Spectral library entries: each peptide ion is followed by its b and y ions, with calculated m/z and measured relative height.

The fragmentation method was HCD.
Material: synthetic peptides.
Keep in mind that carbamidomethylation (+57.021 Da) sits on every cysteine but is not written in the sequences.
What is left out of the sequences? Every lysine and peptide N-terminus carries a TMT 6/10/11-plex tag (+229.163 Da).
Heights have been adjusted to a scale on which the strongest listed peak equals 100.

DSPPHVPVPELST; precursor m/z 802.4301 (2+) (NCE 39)
m/z=120.066, h=4, annotation=y_1
m/z=207.098, h=14, annotation=y_2
m/z=320.182, h=6, annotation=y_3
m/z=345.197, h=43, annotation=b_1
m/z=431.735, h=45, annotation=b_6^2
m/z=432.229, h=100, annotation=b_2
m/z=480.261, h=14, annotation=b_7^2
m/z=529.282, h=27, annotation=b_3
m/z=529.795, h=10, annotation=b_8^2
m/z=546.277, h=27, annotation=y_5
m/z=626.335, h=16, annotation=b_4
m/z=763.394, h=94, annotation=b_5
m/z=862.462, h=26, annotation=b_6
m/z=959.515, h=4, annotation=b_7
m/z=1058.583, h=4, annotation=b_8

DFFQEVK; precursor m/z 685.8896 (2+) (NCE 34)
m/z=345.197, h=80, annotation=b_1
m/z=376.276, h=100, annotation=y_1
m/z=475.344, h=62, annotation=y_2
m/z=492.266, h=46, annotation=b_2
m/z=604.387, h=42, annotation=y_3
m/z=639.334, h=36, annotation=b_3
m/z=732.445, h=36, annotation=y_4
m/z=767.393, h=35, annotation=b_4
m/z=879.514, h=40, annotation=y_5
m/z=896.435, h=69, annotation=b_5
m/z=995.504, h=41, annotation=b_6
m/z=1026.582, h=42, annotation=y_6

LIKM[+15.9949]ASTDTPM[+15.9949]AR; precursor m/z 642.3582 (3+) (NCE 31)
m/z=175.119, h=21, annotation=y_1
m/z=246.156, h=5, annotation=y_2
m/z=343.254, h=15, annotation=b_1
m/z=407.302, h=13, annotation=b_3^2
m/z=456.338, h=6, annotation=b_2
m/z=480.819, h=8, annotation=b_4^2
m/z=490.244, h=7, annotation=y_4
m/z=516.338, h=13, annotation=b_5^2
m/z=559.854, h=8, annotation=b_6^2
m/z=591.292, h=73, annotation=y_5
m/z=610.378, h=8, annotation=b_7^2
m/z=667.891, h=100, annotation=b_8^2
m/z=706.319, h=4, annotation=y_6
m/z=718.415, h=22, annotation=b_9^2
m/z=791.910, h=7, annotation=y_12^2
m/z=807.367, h=4, annotation=y_7
m/z=840.459, h=6, annotation=b_11^2
m/z=875.978, h=6, annotation=b_12^2
m/z=894.399, h=6, annotation=y_8
m/z=965.436, h=4, annotation=y_9